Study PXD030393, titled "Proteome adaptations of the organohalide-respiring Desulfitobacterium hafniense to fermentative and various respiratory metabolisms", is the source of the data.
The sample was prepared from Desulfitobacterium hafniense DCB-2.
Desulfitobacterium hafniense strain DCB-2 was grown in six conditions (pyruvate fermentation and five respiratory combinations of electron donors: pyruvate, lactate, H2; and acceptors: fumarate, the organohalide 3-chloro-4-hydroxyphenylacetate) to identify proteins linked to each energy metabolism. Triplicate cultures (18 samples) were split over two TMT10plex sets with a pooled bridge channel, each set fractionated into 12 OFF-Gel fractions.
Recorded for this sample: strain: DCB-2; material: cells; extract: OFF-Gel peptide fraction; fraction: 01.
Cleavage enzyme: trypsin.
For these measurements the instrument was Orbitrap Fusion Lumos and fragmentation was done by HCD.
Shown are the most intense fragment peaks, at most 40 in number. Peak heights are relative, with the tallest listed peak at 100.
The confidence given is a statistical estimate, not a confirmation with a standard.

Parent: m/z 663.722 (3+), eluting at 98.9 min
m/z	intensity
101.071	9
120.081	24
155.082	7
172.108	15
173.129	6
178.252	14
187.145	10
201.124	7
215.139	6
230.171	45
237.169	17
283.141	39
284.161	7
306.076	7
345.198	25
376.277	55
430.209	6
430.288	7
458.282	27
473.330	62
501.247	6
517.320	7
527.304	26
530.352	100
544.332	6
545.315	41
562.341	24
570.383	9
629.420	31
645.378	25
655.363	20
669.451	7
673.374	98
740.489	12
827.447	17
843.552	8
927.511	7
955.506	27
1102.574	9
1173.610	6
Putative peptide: [+229.1629]-IIVGGAPVTQDFADK[+229.1629], probability 0.90
Modified residues: a TMT 6/10/11-plex tag on the N-terminus and a TMT 6/10/11-plex tag on K15
Monoisotopic mass: 1988.1348 Da
Share of listed intensity explained: 25%
Stretches of unproven order: I1-G5, P7-F12, A13-D14
Fragment annotation:
immonium Q	101.071
immonium F	120.081
intact tag	230.171
y1+	376.277
y3-H2O+	544.332
y3-NH3+	545.315
y3+	562.341
b5+	669.451
b6+	740.489